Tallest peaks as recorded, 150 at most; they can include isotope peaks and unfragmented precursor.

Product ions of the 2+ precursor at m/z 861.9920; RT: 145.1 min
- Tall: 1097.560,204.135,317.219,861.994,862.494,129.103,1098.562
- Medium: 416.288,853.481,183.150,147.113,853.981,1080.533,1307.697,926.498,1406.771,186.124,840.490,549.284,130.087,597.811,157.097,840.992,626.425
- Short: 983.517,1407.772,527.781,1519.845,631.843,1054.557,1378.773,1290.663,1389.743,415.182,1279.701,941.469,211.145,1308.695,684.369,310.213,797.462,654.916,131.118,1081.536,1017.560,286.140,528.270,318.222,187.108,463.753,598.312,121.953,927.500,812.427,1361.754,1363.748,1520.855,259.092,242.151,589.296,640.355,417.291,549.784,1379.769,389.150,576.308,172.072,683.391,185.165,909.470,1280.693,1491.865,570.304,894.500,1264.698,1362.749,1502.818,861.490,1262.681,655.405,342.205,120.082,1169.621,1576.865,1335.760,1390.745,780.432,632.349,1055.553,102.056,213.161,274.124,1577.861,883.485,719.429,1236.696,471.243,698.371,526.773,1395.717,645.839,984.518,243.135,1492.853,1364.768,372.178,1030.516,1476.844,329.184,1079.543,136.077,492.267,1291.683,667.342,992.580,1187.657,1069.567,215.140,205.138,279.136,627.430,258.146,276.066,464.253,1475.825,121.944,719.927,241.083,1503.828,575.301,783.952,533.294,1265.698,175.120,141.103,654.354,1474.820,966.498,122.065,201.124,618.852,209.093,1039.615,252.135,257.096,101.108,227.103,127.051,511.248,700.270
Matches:
- [+43.0058]-IEEIRLEGNPIVLGK	probable, 85%
Precursor mass error: +1.1 ppm
Matched intensity: 79%
Bonds covered: 13 of 14
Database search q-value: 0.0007
From protein: Mimecan (OGN, P20774)
Residues: 267-281
Precursor neutral mass: 1721.969 Da
Order taken from the database: L6-E7
Annotation:
mz,ion
101.108,imm(K)
102.056,imm(E)
129.103,a1
130.087,y1-NH3
147.113,y1
157.097,b1
172.072,GN internal
183.150,PI-CO internal
185.165,IV-CO internal
186.124,y2-H2O
187.108,y2-NH3
204.135,y2
205.138,y2 isotope
211.145,PI internal
213.161,IV internal
215.140,EI-CO internal
241.083,EE-H2O internal
243.135,EI internal
258.146,a2
259.092,EE internal
286.140,b2
310.213,PIV internal
317.219,y3
318.222,y3 isotope
372.178,EEI internal
415.182,b3
416.288,y4
417.291,y4 isotope
463.753,b7++
464.253,b7++ isotope
492.267,b8++
528.270,b4
549.284,b9++
549.784,b9++ isotope
589.296,b10-NH3++
597.811,b10++
598.312,b10++ isotope
626.425,y6
627.430,y6 isotope
645.839,b11-NH3++
654.354,b11++
667.342,b5-NH3
684.369,b5
719.429,y13++
719.927,y13++ isotope
780.432,b6-NH3
783.952,y14++
853.481,prec-NH3++
853.981,prec-NH3++ isotope
861.994,prec++
862.494,prec++ isotope
909.470,b7-NH3
926.498,b7
927.500,b7 isotope
966.498,b8-NH3
983.517,b8
984.518,b8 isotope
1039.615,y10
1069.567,a9
1079.543,b9-H2O
1080.533,b9-NH3
1081.536,b9-NH3 isotope
1097.560,b9
1098.562,b9 isotope
1279.701,a11
1290.663,b11-NH3
1307.697,b11
1308.695,b11 isotope
1378.773,a12
1379.769,a12 isotope
1389.743,b12-NH3
1390.745,b12-NH3 isotope
1406.771,b12
1407.772,b12 isotope
1491.865,a13
1502.818,b13-NH3
1503.828,b13-NH3 isotope
1519.845,b13
1520.855,b13 isotope
1576.865,b14
1577.861,b14 isotope

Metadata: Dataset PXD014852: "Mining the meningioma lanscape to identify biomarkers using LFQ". The biological material was derived from Homo sapiens. Label-free global proteomics of surgically resected meningioma tissue and non-tumor controls (dura and arachnoid mater) from individual patients, analysed by WHO grade and radiological parameters to find prognostic markers. This deposit contains a single run from a meningioma tissue sample. Conditions of this sample: material: brain tumor tissue; clinical group: meningioma. The peptides result from digestion with trypsin. Setup: Q Exactive, HCD.